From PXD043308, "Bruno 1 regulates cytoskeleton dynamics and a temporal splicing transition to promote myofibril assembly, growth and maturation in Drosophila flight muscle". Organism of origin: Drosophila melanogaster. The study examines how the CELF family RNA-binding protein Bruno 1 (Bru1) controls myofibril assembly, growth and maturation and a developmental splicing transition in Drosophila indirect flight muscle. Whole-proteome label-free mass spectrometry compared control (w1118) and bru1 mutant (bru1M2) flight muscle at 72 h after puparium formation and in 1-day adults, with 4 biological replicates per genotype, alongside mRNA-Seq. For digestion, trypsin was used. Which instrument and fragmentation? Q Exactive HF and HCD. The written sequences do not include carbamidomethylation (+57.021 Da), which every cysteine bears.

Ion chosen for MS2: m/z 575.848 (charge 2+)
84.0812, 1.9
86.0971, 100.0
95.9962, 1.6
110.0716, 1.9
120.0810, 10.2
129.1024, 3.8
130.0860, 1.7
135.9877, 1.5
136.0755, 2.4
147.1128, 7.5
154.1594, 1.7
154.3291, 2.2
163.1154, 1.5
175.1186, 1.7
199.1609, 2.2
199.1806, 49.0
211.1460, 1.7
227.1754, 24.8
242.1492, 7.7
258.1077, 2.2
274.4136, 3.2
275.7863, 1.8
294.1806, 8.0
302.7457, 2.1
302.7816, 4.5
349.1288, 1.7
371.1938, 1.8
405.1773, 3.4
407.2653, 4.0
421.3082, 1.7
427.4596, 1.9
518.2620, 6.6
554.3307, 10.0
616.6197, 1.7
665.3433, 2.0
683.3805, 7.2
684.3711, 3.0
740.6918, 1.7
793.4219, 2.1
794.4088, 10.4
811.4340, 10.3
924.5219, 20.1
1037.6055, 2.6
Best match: ILIQEFLFK
How sure: almost certain
Other candidates: -
Modified residues: none
Molecular formula: C58H91N11O13
Bond coverage: 8 of 8
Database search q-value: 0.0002
Protein: Intermembrane lipid transfer protein Vps13 (Vps13, A1Z713)
Position in protein: 2846-2854
Order taken from the database: none
Matched peaks:
84.0812  K-NH3 immonium
86.0971  L/I immonium
120.0810  F immonium
129.1024  y1-H2O
130.0860  y1-NH3
147.1128  y1
199.1806  a2
227.1754  b2
242.1492  internal IQ
258.1077  internal QE
294.1806  y2
371.1938  internal IQE
405.1773  internal QEF
407.2653  y3
518.2620  internal IQEF
554.3307  y4
683.3805  y5
793.4219  y6-H2O
794.4088  y6-NH3
811.4340  y6
924.5219  y7
1037.6055  y8